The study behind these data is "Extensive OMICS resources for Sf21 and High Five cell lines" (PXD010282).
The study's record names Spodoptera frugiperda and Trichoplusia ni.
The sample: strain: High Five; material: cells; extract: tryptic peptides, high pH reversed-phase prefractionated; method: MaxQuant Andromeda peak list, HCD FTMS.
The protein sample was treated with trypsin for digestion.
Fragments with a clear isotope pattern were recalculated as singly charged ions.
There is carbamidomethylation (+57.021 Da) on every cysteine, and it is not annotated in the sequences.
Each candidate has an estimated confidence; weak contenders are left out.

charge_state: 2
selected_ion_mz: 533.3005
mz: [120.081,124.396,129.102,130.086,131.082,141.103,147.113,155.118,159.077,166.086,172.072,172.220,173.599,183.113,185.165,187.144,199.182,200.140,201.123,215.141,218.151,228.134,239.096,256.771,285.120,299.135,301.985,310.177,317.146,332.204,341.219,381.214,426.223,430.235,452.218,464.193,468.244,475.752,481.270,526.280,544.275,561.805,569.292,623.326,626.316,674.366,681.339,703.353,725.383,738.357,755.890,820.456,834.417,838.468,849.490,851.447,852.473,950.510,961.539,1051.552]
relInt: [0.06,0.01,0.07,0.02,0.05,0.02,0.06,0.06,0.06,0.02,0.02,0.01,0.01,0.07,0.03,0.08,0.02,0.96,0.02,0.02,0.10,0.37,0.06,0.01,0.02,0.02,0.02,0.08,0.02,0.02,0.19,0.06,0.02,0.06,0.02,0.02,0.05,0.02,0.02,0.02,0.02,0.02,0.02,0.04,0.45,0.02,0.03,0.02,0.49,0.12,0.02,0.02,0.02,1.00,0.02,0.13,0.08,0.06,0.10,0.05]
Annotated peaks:
147.113 y1 +K
310.177 y2 +Y
381.214 y3 +A
468.244 y4 +S
569.292 y5 +T
626.316 y6 +G
725.383 y7 +V
838.468 y8 +L
228.134 b2 +NI
341.219 b3 +L
129.102 y1-H2O
130.086 y1-NH3
820.456 y8-H2O
200.140 a2
131.082 internal GT-CO
159.077 internal GT
317.146 internal GTSA
ID: NILVGTSAYK (very strong)
Modifications: none | Theoretical neutral mass: 1064.5866 Da | Matched intensity: 71% | Bonds covered: 8 of 9 | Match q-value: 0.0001 | Source protein: Uncharacterized protein LOC113494697 (LOC113494697, A0A7E5VL53) | Protein positions: 2556-2565 | Taxon: Trichoplusia ni | Measured neutral mass: 1064.586 Da